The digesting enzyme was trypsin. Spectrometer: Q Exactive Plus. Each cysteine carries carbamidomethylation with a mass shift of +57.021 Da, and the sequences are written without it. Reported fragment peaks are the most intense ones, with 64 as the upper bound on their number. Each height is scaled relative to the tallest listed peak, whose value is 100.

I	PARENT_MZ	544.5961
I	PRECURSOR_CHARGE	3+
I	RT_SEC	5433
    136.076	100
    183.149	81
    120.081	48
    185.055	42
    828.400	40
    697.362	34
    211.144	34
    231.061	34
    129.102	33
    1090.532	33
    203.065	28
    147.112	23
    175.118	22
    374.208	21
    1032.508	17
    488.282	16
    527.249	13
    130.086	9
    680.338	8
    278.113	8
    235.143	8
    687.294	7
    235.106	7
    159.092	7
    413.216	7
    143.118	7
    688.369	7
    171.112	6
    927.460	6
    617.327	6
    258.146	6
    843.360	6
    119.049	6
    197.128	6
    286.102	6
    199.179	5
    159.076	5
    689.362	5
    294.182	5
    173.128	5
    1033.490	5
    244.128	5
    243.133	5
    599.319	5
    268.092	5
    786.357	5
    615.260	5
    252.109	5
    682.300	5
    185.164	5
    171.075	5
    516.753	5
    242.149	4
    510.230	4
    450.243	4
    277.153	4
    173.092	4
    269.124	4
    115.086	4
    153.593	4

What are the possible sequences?
DDTPIYVMGINHEK
Certainty: almost certain

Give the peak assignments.
129.102 [y(1)-H2O+], 130.086 [y(1)-NH3+], 136.076 [imm(Y)], 143.118 [GI-CO internal], 147.112 [y(1)+], 171.112 [GI internal], 183.149 [PI-CO internal], 203.065 [a(2)+], 211.144 [PI internal], 231.061 [b(2)+], 252.109 [NH internal], 258.146 [y(2)-H2O+], 277.153 [IY internal], 374.208 [PIY internal], 413.216 [y(3)+], 510.230 [y(4)-NH3+], 527.249 [y(4)+], 680.338 [y(6)-NH3+], 687.294 [b(6)-H2O+], 697.362 [y(6)+], 786.357 [b(7)-H2O+], 828.400 [y(7)+], 927.460 [y(8)+], 1090.532 [y(9)+]

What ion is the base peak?
The ion imm(Y) accounts for m/z 136.076: the immonium ion of tyrosine.

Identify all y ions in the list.
y1, y3, y4, y6, y7, y8 and y9.

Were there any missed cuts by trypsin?
It has none.